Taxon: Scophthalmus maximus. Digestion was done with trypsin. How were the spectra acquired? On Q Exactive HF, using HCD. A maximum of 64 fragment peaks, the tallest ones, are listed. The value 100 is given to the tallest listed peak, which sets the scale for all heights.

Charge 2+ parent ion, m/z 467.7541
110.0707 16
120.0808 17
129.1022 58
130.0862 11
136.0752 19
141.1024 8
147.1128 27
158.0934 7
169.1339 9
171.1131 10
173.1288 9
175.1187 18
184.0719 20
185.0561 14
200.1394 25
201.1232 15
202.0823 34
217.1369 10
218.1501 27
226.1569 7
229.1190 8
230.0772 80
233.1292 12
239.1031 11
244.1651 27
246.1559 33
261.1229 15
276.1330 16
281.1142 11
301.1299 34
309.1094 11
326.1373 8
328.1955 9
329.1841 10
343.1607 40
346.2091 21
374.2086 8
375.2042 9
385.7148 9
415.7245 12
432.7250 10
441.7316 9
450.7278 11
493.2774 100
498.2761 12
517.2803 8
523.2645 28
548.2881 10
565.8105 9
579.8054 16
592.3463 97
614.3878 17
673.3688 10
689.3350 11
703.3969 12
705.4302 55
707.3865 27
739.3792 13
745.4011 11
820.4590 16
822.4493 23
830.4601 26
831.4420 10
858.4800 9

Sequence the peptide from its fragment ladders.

A precursor at m/z 467.7541 with charge 2+ means a neutral mass of 933.494 Da.

From a start of water plus a proton (19.018), the y ions read from the C-terminal end:
y1 147.1128: +128.0950 = K
y2 218.1501: +71.0373 = A
y3 346.2091: +128.0590 = Q
y4 493.2774: +147.0683 = F
y5 592.3463: +99.0689 = V
y6 705.4302: +113.0839 = L/I
y7 820.4590: +115.0288 = D
Gap between the last y ion and the whole peptide (MH+): 114.04 = N

b ions read from the N-terminal end; the starting point is a proton (1.007):
b2 230.0772: +229.0699 = a gap that could be D + N
b3 343.1607: +113.0835 = L/I

NDLVFQAK, calculated mass 933.492 Da, is the peptide that was matched. Caveat: nothing in these steps tells L from I.

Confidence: 99%
Annotated peaks: 493.2774 [y4], 592.3463 [y5], 230.0772 [b2], 129.1022 [y1-H2O], 705.4302 [y6], 343.1607 [b3], 202.0823 [a2], 147.1128 [y1], 218.1501 [y2], 200.1394 [y2-H2O], 346.2091 [y3], 120.0808 [imm(F)], 276.1330 [internal FQ], 820.4590 [y7], 201.1232 [y2-NH3], 130.0862 [y1-NH3], 329.1841 [y3-NH3], 375.2042 [internal VFQ], 328.1955 [y3-H2O], 326.1373 [b3-NH3], 229.1190 [internal DL]